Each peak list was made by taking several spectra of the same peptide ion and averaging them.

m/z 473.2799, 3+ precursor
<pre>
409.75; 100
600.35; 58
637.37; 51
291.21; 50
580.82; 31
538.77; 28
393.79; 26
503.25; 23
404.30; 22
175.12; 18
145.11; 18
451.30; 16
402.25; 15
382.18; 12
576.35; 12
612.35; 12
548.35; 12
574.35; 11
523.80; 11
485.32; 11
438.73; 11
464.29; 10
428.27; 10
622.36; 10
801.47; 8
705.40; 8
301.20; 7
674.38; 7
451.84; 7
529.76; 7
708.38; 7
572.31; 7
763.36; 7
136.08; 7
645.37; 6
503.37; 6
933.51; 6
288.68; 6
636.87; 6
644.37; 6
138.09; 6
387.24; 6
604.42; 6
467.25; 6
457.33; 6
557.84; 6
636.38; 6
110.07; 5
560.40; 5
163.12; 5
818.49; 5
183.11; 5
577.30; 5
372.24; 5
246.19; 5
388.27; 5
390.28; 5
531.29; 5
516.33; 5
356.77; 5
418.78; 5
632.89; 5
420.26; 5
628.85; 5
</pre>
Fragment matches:
| m/z | ion |
|---|---|
| 175.12 | y1 +R |
| 288.68 | y3^2 +K(itraq4)E |
| 705.40 | y4 +E |
| 818.49 | y5 +I |
| 409.75 | y5^2 |
| 933.51 | y6 +D |
| 523.80 | y7^2 +L |
| 580.82 | y8^2 +N |
| 372.24 | b2 +(itraq4)-LN |
| 485.32 | b3 +L |
| 600.35 | b4 +D |
| 557.84 | b7^2 +IEK(itraq4) |
| 622.36 | b8^2 +E |
| 801.47 | y5-NH3 |
| 572.31 | y8-NH3^2 |
| 457.33 | a3 |
| 531.29 | internal-EK(itraq4)E |
| 644.37 | internal-IEK(itraq4)E |
| 145.11 | whole tag |
Best match: (itraq4)-LNLDIEK(itraq4)ER
Chance of being right: 0.99
Modifications: an iTRAQ 4-plex tag on the N-terminus and an iTRAQ 4-plex tag on K7; Chemical formula: C56[13C]6H108N16[15N]2O19; Stretches of unproven order: none

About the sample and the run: Sample source (organism): Plasmodium falciparum. Fragmented by HCD.